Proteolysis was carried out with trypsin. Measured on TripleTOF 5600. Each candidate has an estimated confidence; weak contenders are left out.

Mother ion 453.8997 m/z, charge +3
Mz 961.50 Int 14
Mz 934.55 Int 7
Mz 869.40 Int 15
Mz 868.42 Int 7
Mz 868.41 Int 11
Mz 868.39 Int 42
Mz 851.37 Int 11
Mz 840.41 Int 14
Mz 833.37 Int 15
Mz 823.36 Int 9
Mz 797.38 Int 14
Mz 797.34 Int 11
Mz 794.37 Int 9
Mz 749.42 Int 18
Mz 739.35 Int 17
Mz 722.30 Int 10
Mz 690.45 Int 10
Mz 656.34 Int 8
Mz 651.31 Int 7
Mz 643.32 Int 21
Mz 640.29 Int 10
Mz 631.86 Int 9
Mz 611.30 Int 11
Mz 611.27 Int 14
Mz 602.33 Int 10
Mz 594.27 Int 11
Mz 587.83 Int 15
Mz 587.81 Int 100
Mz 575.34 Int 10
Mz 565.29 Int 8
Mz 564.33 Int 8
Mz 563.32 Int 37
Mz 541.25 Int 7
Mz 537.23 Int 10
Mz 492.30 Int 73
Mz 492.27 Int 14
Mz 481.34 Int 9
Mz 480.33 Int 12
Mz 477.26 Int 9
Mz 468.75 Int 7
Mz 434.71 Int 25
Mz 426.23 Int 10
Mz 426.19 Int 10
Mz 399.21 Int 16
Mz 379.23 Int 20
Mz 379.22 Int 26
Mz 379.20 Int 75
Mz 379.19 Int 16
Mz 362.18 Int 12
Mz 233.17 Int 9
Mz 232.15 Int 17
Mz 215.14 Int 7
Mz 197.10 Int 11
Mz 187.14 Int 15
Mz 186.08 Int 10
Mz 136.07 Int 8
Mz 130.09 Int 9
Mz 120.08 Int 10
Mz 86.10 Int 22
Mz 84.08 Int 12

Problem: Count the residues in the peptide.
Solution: It has 12 residues.

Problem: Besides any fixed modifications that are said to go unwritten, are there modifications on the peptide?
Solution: No, none to report.

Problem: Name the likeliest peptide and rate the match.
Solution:
1) GQGRPDWAIFGR (prob. 0.99)

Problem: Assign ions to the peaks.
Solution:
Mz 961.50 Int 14 y8
Mz 934.55 Int 7 ?
Mz 869.40 Int 15 ?
Mz 868.42 Int 7 ?
Mz 868.41 Int 11 b8
Mz 868.39 Int 42 ?
Mz 851.37 Int 11 b8-NH3
Mz 840.41 Int 14 ?
Mz 833.37 Int 15 ?
Mz 823.36 Int 9 ?
Mz 797.38 Int 14 b7
Mz 797.34 Int 11 ?
Mz 794.37 Int 9 ?
Mz 749.42 Int 18 y6
Mz 739.35 Int 17 ?
Mz 722.30 Int 10 ?
Mz 690.45 Int 10 ?
Mz 656.34 Int 8 ?
Mz 651.31 Int 7 ?
Mz 643.32 Int 21 y11-NH3++
Mz 640.29 Int 10 ?
Mz 631.86 Int 9 ?
Mz 611.30 Int 11 b6
Mz 611.27 Int 14 ?
Mz 602.33 Int 10 ?
Mz 594.27 Int 11 b6-NH3
Mz 587.83 Int 15 ?
Mz 587.81 Int 100 y10++
Mz 575.34 Int 10 ?
Mz 565.29 Int 8 ?
Mz 564.33 Int 8 ?
Mz 563.32 Int 37 y5
Mz 541.25 Int 7 ?
Mz 537.23 Int 10 ?
Mz 492.30 Int 73 y4
Mz 492.27 Int 14 ?
Mz 481.34 Int 9 ?
Mz 480.33 Int 12 ?
Mz 477.26 Int 9 ?
Mz 468.75 Int 7 ?
Mz 434.71 Int 25 b8++
Mz 426.23 Int 10 ?
Mz 426.19 Int 10 b8-NH3++
Mz 399.21 Int 16 b4
Mz 379.23 Int 20 ?
Mz 379.22 Int 26 ?
Mz 379.20 Int 75 y3
Mz 379.19 Int 16 ?
Mz 362.18 Int 12 y3-NH3
Mz 233.17 Int 9 ?
Mz 232.15 Int 17 ?
Mz 215.14 Int 7 ?
Mz 197.10 Int 11 ?
Mz 187.14 Int 15 ?
Mz 186.08 Int 10 ?
Mz 136.07 Int 8 ?
Mz 130.09 Int 9 ?
Mz 120.08 Int 10 immonium F
Mz 86.10 Int 22 immonium L/I
Mz 84.08 Int 12 ?

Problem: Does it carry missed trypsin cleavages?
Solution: Missed cleavages: none.

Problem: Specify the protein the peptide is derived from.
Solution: Supervillin (SVIL, O95425), residues 1654 to 1665.

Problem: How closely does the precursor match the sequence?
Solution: theoretical_mz=453.9021; error=-5.2 ppm.